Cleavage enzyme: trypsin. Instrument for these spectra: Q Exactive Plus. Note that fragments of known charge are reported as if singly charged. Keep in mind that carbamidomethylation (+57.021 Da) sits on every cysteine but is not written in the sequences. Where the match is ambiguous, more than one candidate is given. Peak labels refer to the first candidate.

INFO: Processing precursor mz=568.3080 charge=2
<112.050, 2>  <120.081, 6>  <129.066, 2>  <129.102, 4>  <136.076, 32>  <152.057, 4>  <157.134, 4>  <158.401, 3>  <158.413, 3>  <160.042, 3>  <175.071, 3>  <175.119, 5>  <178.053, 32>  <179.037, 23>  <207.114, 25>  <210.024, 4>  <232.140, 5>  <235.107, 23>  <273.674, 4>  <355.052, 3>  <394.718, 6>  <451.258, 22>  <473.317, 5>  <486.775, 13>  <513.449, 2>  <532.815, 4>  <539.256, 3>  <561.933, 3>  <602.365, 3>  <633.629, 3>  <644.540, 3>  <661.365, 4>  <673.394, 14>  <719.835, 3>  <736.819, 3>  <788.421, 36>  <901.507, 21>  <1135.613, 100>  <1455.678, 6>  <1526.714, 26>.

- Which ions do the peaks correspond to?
  175.119 y1, 232.140 y2, 473.317 y4, 602.365 y5, 673.394 y6, 788.421 y7, 394.718 y7++, 901.507 y8, 451.258 y8++, 486.775 y9++, 235.107 b2, 207.114 a2, 1135.613 p, 136.076 immonium Y

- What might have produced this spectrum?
  YAIDAEKIGR, very high, 99%

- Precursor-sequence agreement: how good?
  Compared with the calculated m/z (568.3089), the error amounts to -1.7 ppm.